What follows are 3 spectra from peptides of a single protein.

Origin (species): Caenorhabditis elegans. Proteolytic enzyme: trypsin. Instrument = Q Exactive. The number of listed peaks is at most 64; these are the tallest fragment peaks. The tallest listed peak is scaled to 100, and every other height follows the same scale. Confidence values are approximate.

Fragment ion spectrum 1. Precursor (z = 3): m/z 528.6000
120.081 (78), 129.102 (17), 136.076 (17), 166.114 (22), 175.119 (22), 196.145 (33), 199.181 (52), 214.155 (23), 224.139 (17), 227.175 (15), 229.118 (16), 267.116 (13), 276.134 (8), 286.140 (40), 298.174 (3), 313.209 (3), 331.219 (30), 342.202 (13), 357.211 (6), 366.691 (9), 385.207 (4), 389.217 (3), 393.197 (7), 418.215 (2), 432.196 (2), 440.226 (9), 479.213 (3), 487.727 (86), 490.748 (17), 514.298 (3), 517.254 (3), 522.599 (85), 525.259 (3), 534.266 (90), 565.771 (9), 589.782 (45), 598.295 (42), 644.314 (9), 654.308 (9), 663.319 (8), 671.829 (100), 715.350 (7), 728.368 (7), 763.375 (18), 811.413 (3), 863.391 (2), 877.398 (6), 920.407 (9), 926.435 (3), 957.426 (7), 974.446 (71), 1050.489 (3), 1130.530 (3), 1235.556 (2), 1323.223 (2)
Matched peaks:
175.119 → y1
331.219 → y2
166.114 → y2++
366.691 → y6++
440.226 → y7++
490.748 → y8++
534.266 → y9++
598.295 → y10++
671.829 → y11++
728.368 → y12++
389.217 → b3
313.209 → y2-H2O
644.314 → y5-NH3
715.350 → y6-NH3
1050.489 → y9-NH3
525.259 → y9-H2O++
589.782 → y10-NH3++
663.319 → y11-NH3++
224.139 → b2-H2O
214.155 → a2
522.599 → precursor-H2O+++
276.134 → int. FQ
120.081 → immonium F
Proposed peptide: QLFQSTFATNDRR (0.99)

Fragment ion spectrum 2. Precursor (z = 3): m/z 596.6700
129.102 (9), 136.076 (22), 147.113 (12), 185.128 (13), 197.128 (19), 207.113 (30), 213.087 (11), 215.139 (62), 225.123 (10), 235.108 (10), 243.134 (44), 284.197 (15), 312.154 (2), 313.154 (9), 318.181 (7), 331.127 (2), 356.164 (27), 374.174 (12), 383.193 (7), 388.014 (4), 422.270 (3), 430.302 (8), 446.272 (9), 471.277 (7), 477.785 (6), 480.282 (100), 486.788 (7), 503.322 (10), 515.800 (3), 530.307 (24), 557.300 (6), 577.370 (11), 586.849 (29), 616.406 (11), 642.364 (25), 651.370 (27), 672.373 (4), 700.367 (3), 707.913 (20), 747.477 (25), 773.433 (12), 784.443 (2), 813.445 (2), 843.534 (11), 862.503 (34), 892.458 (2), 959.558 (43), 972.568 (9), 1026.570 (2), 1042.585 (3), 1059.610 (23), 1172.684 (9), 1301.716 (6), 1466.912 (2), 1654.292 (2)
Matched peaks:
147.113 → y1
503.322 → y4
616.406 → y5
843.534 → y7
422.270 → y7++
972.568 → y8
486.788 → y8++
1059.610 → y9
530.307 → y9++
1172.684 → y10
586.849 → y10++
1301.716 → y11
651.370 → y11++
707.913 → y12++
773.433 → y13++
243.134 → b2
374.174 → b3
129.102 → y1-H2O
477.785 → y8-H2O++
1042.585 → y9-NH3
642.364 → y11-H2O++
225.123 → b2-H2O
356.164 → b3-H2O
215.139 → a2
331.127 → int. SEN
Proposed peptide: ELMLELSENLLKVEK (0.90)
Apparently also in the isolation window: YAPDGLFGLLK (2+, m/z 597.33): b2 235.108, y4 430.302, y5 577.370, y7 747.477, y8 862.503, y9 959.558

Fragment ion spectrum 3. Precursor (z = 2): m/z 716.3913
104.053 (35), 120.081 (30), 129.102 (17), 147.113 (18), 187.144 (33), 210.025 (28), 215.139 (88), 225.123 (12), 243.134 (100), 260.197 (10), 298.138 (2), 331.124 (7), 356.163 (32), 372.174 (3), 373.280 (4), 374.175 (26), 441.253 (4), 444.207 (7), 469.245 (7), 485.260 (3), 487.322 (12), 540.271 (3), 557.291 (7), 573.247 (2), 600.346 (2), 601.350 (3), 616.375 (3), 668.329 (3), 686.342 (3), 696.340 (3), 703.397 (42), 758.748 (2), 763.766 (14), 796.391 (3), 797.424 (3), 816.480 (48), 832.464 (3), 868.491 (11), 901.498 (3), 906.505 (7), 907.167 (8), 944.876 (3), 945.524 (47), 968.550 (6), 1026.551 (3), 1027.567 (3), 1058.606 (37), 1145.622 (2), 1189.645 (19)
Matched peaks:
147.113 → y1
260.197 → y2
373.280 → y3
487.322 → y4
703.397 → y6
816.480 → y7
945.524 → y8
1058.606 → y9
1189.645 → y10
243.134 → b2
374.175 → b3
129.102 → y1-H2O
225.123 → b2-H2O
356.163 → b3-H2O
469.245 → b4-H2O
215.139 → a2
331.124 → int. SEN
444.207 → int. LSEN
104.053 → immonium M
Proposed peptide: ELMLELSENLLK (0.99)

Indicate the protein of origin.
Probable enoyl-CoA hydratase, mitochondrial (ech-7, Q9NEZ8).

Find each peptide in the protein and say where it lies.
ELMLELSENLLK (30-41), ELMLELSENLLKVEK (30-44), QLFQSTFATNDRR (227-239).

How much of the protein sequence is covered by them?
11% of the sequence (28 out of 256 residues).